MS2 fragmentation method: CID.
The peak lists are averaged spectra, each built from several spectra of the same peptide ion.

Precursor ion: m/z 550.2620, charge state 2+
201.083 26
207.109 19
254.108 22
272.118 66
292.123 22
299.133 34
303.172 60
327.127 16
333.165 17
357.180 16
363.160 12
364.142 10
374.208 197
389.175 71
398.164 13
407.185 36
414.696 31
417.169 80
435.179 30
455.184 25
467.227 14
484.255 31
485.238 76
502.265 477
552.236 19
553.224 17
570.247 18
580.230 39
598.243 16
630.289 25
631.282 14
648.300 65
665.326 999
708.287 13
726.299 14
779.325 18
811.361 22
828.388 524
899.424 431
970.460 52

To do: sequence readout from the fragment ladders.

With a charge of 2+, the precursor at m/z 550.2620 amounts to 1098.509 Da as a neutral molecule.

We read the y series from the C-terminus, starting from water plus a proton (19.018):
y 303.172: +284.154 = a gap that could be Q + R
y 374.208: +71.036 = A
y 502.265: +128.057 = Q
y 665.326: +163.061 = Y
y 828.388: +163.062 = Y
y 899.424: +71.036 = A
y 970.460: +71.036 = A
MH+ exceeds the last y ion by 129.06, corresponding to E

b series, read from the N-terminus, starting from a proton (1.007):
b2 201.083: +200.076 = a gap that could be A + E, or C + P
b3 272.118: +71.035 = A
b4 435.179: +163.061 = Y
b5 598.243: +163.064 = Y
b6 726.299: +128.056 = Q

The steps fix EAAYYQA[284.154], where a mass stands for residues that they leave open.

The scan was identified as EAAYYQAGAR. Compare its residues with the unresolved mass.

GAR accounts for the 284.154 gap (calc. 284.160).
Calculated mass 1098.509 Da; observed 1098.509 Da.

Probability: 99%
Interpreted peaks:
m/z 665.326: y6
m/z 828.388: y7
m/z 502.265: y5
m/z 899.424: y8
m/z 374.208: y4
m/z 417.169: b4-H2O
m/z 485.238: y5-NH3
m/z 272.118: b3
m/z 648.300: y6-NH3
m/z 303.172: y3
m/z 970.460: y9
m/z 580.230: b5-H2O
m/z 407.185: a4
m/z 299.133: int. YY-CO
m/z 414.696: y7^2
m/z 435.179: b4
m/z 201.083: b2
m/z 455.184: int. YYQ
m/z 811.361: y7-NH3
m/z 254.108: b3-H2O
m/z 292.123: int. YQ
m/z 570.247: a5
m/z 779.325: b7-H2O
m/z 333.165: y6^2
m/z 598.243: b5
m/z 327.127: int. YY
m/z 357.180: y4-NH3
m/z 726.299: b6
m/z 708.287: b6-H2O
m/z 398.164: int. AYY
m/z 363.160: int. YQA